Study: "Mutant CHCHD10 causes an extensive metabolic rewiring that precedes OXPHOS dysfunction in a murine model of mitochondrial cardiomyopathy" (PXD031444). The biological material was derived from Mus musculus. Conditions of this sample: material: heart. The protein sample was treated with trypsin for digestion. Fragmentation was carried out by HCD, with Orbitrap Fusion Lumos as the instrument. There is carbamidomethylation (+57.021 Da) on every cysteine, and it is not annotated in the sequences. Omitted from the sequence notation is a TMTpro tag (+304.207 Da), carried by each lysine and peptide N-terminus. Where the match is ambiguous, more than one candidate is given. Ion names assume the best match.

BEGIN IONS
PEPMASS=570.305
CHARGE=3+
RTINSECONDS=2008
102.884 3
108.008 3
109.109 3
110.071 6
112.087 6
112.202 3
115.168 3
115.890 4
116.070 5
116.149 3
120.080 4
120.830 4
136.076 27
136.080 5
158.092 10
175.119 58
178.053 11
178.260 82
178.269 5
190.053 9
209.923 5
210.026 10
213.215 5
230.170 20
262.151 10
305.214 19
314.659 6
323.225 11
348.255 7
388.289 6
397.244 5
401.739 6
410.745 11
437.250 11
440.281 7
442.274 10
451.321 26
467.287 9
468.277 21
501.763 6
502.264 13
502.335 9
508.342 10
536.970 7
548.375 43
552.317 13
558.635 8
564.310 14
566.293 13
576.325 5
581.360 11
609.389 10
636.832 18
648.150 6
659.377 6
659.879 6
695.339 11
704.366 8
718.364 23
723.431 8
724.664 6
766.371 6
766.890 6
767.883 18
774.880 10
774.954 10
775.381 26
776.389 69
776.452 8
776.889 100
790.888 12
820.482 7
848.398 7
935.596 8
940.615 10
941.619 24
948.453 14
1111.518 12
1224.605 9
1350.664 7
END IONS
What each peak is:
y1 +R	175.119
y3 +YV	437.250
y4 +E	566.293
y5 +E	695.339
b1 +Y	468.277
b2 +I	581.360
b7++	636.832
b8++ +Y	718.364
y1-NH3	158.092
y7-NH3	948.453
y8-NH3	1111.518
y9-NH3	1224.605
a1	440.281
Imm-R-NH3	112.087
Imm-Y	136.076
whole tag	305.214
Proposed peptide: YIYNREEYVR
ID confidence: 99%
Modifications: only the fixed ones
Monoisotopic mass: 1707.8905 Da
Bond coverage: 7 of 9
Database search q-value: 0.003